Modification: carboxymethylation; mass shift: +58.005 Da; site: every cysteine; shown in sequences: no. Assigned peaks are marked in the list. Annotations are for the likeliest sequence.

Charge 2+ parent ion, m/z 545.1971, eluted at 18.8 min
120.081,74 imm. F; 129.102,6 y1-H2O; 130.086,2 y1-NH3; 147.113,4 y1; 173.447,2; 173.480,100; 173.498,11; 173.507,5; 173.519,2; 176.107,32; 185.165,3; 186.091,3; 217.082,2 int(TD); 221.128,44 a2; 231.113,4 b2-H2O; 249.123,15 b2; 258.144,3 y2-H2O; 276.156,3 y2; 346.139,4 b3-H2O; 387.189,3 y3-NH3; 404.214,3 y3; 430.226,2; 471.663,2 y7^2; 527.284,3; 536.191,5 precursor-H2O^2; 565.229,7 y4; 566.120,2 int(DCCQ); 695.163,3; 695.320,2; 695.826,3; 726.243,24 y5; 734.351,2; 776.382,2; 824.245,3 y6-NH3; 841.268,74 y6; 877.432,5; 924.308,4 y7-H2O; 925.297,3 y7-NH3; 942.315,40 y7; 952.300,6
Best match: FTDCCQEK (near certain, 99%)
Monoisotopic mass: 1088.3791 Da; Precursor error: +0.5 ppm; Intensity explained: 64%; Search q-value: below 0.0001; Neutral mass: 1088.380 Da; Order not shown by the fragments: none

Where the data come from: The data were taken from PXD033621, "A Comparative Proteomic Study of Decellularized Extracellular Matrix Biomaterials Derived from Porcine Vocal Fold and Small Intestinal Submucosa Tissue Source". Material from Sus scrofa was analysed. Sample conditions: material: vocal fold; treatment: native (not decellularized). Digestion protease: trypsin. Instrument: Orbitrap Fusion.